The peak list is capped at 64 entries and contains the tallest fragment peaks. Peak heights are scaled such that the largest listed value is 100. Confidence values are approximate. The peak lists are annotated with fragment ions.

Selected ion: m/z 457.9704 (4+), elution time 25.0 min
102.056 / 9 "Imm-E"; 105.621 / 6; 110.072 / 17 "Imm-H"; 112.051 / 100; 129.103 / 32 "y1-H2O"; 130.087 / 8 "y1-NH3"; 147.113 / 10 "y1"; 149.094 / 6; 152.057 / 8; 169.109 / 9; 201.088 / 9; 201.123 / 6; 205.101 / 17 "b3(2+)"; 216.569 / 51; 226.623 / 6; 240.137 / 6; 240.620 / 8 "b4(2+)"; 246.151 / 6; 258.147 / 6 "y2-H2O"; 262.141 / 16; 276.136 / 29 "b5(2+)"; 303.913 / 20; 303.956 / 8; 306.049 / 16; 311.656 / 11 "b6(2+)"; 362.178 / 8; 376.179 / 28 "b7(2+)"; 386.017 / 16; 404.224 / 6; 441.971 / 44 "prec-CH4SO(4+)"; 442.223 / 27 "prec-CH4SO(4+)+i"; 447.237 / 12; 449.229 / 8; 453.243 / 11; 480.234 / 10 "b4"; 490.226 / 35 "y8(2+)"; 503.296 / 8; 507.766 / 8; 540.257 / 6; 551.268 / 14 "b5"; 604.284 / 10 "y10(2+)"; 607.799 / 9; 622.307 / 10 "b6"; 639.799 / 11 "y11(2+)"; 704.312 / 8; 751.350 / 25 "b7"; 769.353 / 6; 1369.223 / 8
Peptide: HRDAAAEVPSRDTM(ox)EK 0.90
Mods: oxidation on M14 | Elemental formula: C73H121N25O28S | Monoisotopic mass: 1827.8534 Da | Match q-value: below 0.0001 | Protein match: Chromogranin-A (Chga, P26339) | Residues: 137-152 | Species: Mus musculus

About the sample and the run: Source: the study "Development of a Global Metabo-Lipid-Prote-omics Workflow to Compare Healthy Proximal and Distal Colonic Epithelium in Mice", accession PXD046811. Source species: Mus musculus. Cleavage enzyme: trypsin. The instrument in this experiment was Q Exactive HF-X; ions were fragmented by HCD.